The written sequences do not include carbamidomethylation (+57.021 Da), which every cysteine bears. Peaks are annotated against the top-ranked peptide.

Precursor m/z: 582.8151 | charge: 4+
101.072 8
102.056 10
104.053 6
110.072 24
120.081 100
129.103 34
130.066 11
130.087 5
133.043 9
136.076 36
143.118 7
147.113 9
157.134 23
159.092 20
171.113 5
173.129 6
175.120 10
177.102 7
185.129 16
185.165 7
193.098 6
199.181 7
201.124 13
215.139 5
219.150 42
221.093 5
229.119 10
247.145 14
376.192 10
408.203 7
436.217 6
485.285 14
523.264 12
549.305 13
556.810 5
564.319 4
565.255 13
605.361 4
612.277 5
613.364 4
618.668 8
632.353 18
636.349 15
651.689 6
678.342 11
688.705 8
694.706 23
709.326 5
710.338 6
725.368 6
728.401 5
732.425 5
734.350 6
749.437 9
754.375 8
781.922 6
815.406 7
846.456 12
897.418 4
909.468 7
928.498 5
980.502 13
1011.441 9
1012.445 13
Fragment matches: 175.120 [y1 +R] | 436.217 [y4 +SSS] | 565.255 [y5 +E] | 678.342 [y6 +I] | 815.406 [y7 +H] | 408.203 [y7(2+)] | 928.498 [y8 +L] | 556.810 [y10(2+) +LA] | 781.922 [y14(2+)] | 564.319 [y15(3+) +K] | 618.668 [y16(3+) +Y] | 651.689 [y17(3+) +V] | 694.706 [y18(3+) +E] | 247.145 [b2 +FV] | 376.192 [b3 +E] | 219.150 [a2] | 201.124 [internal-VE-CO] | 229.119 [internal-VE] | 102.056 [imm(E)] | 110.072 [imm(H)] | 120.081 [imm(F)] | 136.076 [imm(Y)]
Peptide: FVEVYKEAHLLALHIESSSR
Conf.: very high, 99%
Also possible: none
Elemental formula: C106H166N28O31
Calculated mass: 2327.2274 Da
Precursor error: +1.7 ppm
Protein's organism: Homo sapiens
Neutral mass: 2327.231 Da
Probably co-isolated: AIACLLFGGSR, 2+, precursor 582.82. Ions: 185.129 [b2] | 523.264 [y5] | 636.349 [y6] | 749.437 [y7] | 846.456 [b8] | 909.468 [y8] | 980.502 [y9]

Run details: Biological source: Homo sapiens. Recorded for this sample: extract: K-GG peptide immunoprecipitation. Peptides were produced with trypsin as the protease. Fragmentation method: HCD.